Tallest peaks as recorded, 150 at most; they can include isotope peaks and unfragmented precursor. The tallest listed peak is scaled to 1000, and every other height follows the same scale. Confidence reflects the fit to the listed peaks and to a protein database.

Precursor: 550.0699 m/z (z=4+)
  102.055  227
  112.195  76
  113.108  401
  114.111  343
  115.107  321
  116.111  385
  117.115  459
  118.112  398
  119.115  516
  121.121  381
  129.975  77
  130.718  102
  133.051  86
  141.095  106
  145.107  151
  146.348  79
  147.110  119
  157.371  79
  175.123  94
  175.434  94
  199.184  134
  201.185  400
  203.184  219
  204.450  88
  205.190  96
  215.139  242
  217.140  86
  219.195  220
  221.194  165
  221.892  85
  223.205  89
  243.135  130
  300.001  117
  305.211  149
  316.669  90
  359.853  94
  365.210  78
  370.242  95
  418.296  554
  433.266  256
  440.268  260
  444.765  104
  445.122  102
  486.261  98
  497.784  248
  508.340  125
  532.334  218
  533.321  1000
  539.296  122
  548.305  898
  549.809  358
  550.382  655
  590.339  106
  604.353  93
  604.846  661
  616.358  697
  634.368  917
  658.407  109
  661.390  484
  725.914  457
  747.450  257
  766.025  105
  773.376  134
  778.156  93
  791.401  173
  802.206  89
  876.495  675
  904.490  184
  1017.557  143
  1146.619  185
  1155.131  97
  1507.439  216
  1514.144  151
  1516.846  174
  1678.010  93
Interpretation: [+304.2054]-IDTIEIITDRQSGK[+304.2054] [0.99]
Modifications: an iTRAQ 8-plex tag on the N-terminus and an iTRAQ 8-plex tag on K14; Elemental formula: C81[13C]14H165N25[15N]2O31; Calculated monoisotopic mass: 2196.2575 Da; Matched intensity: 62%; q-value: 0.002; Residues the ladder does not order: R10-S12, G13-K14
Fragment ions:
y2 508.340
y5++ 440.268
y6++ 497.784
y7++ 548.305
y8++ 604.846
y9++ 661.390
y10++ 725.914
b1 418.296
b2 533.321
b3 634.368
b4 747.450
b5 876.495
y7-H2O++ 539.296
b3-H2O 616.358
TI internal 215.139
IE internal 243.135
ITDR internal 486.261
E immonium 102.055
intact tag 305.211
reporter ion 113.108
reporter ion 114.111
reporter ion 115.107
reporter ion 116.111
reporter ion 117.115
reporter ion 118.112
reporter ion 119.115
reporter ion 121.121

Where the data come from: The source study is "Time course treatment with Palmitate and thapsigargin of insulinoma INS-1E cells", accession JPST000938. Source organism: Rattus rattus. Experimental condition: material: INS-1E insulinoma cells; strain: INS-1E. Proteins were subjected to digestion with trypsin. Recorded with HCD fragmentation (instrument: LTQ Orbitrap Velos).